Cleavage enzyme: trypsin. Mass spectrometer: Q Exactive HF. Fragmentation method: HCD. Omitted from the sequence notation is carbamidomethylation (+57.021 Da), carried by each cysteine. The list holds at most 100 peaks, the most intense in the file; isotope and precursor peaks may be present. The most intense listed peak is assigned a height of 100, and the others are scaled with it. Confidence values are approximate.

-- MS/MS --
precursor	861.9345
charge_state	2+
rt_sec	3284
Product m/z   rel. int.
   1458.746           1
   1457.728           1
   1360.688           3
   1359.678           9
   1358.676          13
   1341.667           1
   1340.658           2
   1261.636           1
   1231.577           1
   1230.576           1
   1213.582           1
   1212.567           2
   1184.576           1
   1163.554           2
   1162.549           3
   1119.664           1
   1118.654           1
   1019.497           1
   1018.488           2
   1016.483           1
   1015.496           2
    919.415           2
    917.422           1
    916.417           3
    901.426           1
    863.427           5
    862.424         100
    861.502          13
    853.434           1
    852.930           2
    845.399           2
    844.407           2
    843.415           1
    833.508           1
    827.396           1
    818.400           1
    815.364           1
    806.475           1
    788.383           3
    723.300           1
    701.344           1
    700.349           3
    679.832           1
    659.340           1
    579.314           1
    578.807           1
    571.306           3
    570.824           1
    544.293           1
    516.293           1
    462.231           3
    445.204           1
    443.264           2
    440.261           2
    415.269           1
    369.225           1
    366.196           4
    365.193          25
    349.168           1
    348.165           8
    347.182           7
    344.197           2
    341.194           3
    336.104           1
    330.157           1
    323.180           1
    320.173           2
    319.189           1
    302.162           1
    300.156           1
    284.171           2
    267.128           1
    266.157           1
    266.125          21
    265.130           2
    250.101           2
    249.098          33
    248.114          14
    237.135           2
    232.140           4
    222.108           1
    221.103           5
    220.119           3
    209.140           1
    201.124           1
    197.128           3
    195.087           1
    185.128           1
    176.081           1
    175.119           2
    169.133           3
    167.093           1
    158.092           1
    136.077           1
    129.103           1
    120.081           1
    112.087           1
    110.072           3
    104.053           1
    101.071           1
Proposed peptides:
1. QHVPVFVTDEMVGHK - 0.99
Modified residues: none
Formula: C77H119N21O22S
Mass error: -0.9 ppm
Bonds covered: 12 of 14
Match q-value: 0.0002
Precursor neutral mass: 1721.854 Da
Identified fragments:
ion	m/z
a1	101.071
immonium M	104.053
immonium H	110.072
immonium F	120.081
y1-H2O	129.103
internal GH-CO	167.093
internal VP-CO	169.133
internal GH	195.087
internal VP	197.128
internal VT	201.124
internal HV-CO	209.140
internal HV	237.135
b2-H2O	248.114
b2-NH3	249.098
b2-NH3 isotope	250.101
b2	266.125
b2 isotope	267.128
y2	284.171
y3-H2O	323.180
y3	341.194
internal PVF	344.197
b3-H2O	347.182
b3-NH3	348.165
b3-NH3 isotope	349.168
b3	365.193
b3 isotope	366.196
y4	440.261
internal VPVF	443.264
b5-NH3	544.293
y5	571.306
internal PVFVTD	659.340
y12²⁺	679.832
y6	700.349
y7	815.364
parent-H2O²⁺	852.930
parent-H2O²⁺ isotope	853.434
y8	916.417
y8 isotope	917.422
y9	1015.496
y10	1162.549
y10 isotope	1163.554
y11	1261.636
y12-H2O	1340.658
y12-H2O isotope	1341.667
y12	1358.676
y12 isotope	1359.678
y12 2nd isotope	1360.688
y13	1457.728